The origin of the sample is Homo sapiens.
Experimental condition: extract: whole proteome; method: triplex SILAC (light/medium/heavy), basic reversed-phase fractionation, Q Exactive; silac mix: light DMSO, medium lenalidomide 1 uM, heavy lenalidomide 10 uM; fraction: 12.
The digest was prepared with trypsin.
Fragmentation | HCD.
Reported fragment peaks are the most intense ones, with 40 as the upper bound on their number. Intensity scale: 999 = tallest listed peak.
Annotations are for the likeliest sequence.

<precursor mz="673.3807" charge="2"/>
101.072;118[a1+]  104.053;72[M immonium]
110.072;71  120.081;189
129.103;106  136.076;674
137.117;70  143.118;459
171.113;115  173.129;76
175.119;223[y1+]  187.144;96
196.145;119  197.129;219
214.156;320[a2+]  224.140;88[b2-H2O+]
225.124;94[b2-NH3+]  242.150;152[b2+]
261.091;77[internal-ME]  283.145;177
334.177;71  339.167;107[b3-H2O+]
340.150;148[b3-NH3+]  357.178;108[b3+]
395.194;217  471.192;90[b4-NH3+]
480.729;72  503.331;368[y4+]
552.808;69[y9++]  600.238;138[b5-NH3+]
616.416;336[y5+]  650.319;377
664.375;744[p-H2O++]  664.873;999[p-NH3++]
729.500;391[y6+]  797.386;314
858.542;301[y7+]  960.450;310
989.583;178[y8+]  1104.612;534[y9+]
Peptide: QLDMELISLKR (0.99)
Theoretical neutral mass: 1344.7435 Da; Precursor error: +2.5 ppm; Bond coverage: 7 of 10; From protein: REST corepressor 3 (RCOR3, Q9P2K3); Position in protein: 244-254; Neutral mass: 1344.747 Da; Order not fixed by the main ion series: Q1-L2, S8-K10